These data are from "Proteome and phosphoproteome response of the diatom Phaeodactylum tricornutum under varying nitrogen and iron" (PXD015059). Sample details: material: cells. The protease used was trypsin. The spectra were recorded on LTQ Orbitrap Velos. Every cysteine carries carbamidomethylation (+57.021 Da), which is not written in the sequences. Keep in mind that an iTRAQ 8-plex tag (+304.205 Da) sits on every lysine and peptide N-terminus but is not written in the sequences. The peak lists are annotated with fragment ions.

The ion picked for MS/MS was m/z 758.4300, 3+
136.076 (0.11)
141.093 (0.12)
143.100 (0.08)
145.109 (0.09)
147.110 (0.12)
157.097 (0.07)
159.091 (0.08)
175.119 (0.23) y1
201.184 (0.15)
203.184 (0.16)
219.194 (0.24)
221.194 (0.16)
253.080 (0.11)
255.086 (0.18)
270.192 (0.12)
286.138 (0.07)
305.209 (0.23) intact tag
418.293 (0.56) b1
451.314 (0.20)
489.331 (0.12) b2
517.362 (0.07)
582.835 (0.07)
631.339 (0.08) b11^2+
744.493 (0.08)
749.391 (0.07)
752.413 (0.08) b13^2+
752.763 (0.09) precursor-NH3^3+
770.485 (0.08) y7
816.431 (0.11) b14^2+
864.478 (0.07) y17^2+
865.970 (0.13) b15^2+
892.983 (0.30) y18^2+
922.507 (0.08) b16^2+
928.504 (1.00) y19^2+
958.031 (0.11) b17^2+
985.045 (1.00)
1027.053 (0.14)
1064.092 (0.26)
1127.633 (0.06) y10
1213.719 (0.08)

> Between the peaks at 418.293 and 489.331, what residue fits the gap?
With a residue mass of 71.037, alanine (A) matches the gap of 71.038.

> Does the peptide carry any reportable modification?
No, nothing to report.

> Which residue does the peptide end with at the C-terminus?
It is arginine (R).

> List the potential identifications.
IAGAASASGRDLEQVLALAR
Estimated confidence: near certain
Could also be: none in contention

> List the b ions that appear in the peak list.
b1, b2, b11, b13, b14, b15, b16 and b17.

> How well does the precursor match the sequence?
Against the calculated m/z of 758.4341, the error is -5.5 ppm.

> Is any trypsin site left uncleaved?
Yes: after R10 (1 in all).